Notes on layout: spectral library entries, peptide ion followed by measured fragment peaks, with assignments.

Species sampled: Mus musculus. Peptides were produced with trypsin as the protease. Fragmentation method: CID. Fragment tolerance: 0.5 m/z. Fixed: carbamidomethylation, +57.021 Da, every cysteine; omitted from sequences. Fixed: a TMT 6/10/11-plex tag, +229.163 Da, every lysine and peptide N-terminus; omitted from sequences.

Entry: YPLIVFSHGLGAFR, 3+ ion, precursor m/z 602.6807
620.22(100) "y6"
596.65(70) "prec-H2O^3"
716.32(67) "b4"
815.31(65) "b5"
584.99(60)
757.21(53) "y7"
376.21(50)
593.49(49)
594.29(43)
496.24(41) "y9^2"
379.42(41) "y7^2"
622.24(41) "b9^2"
678.91(40) "b10^2"
844.29(38) "y8"
450.23(37) "y4"
436.48(36)
590.70(35)
1049.60(30) "b7"
437.35(30)
816.47(28)
575.30(26) "a3"
574.08(24)
545.99(24) "y10^2"
487.40(24)
450.99(23)
991.31(23) "y9"
408.38(22) "b5^2"
563.22(21) "y5"
422.73(19) "y8^2"
567.38(19)
587.19(19)
962.49(18) "b6"
581.50(18)
580.55(18)
530.17(18)
558.57(18)
640.17(17)
583.98(16)
588.55(16)
906.33(16)
Probability: 99%

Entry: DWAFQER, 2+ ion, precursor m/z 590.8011
836.31(100) "y6"
581.82(81) "prec-H2O^2"
555.51(78)
1006.23(65) "b6"
345.14(63) "b1"
749.18(52) "b4"
572.84(48)
538.31(46)
602.11(42) "b3"
569.91(40)
564.30(37)
1023.20(32)
877.17(32) "b5"
579.98(30)
1024.17(27)
579.08(25) "y4"
531.08(24) "b2"
584.77(22)
1025.20(18)
558.57(18)
1026.17(18)
951.11(17)
376.20(17)
1022.19(15)
230.06(14)
569.06(14)
650.15(13) "y5"
385.90(12)
175.11(12) "y1"
540.41(12)
574.28(11) "a3"
575.70(11)
697.66(11)
795.91(10)
567.81(10)
571.16(10)
673.11(9)
515.18(8)
576.86(8)
1007.14(8) "b6 13C"
Probability: 99%

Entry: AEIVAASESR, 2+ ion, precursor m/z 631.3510
604.98(100)
622.58(75) "prec-H2O^2"
1000.53(42) "b8"
262.22(40) "y2"
982.54(28) "b8-H2O"
784.40(22) "b6"
1104.53(22)
832.39(22) "y8"
430.26(21) "b2"
642.32(19) "b4"
713.35(19) "b5"
543.34(18) "b3"
610.14(17)
1106.61(16)
1107.67(16)
719.26(15) "y7"
1105.60(13)
1103.48(13)
961.48(13) "y9"
620.20(11) "y6"
230.29(9)
819.47(9)
609.33(9)
871.35(8) "b7"
1087.53(8) "b9"
376.35(8)
1032.51(8)
613.89(7)
301.24(7) "b1"
596.08(7)
549.28(6) "y5"
625.27(6)
616.36(6)
344.31(6)
443.27(6)
853.35(5) "b7-H2O"
544.24(5) "b3 13C"
918.63(5)
600.70(5)
1001.54(4) "b8 13C"
Probability: 99%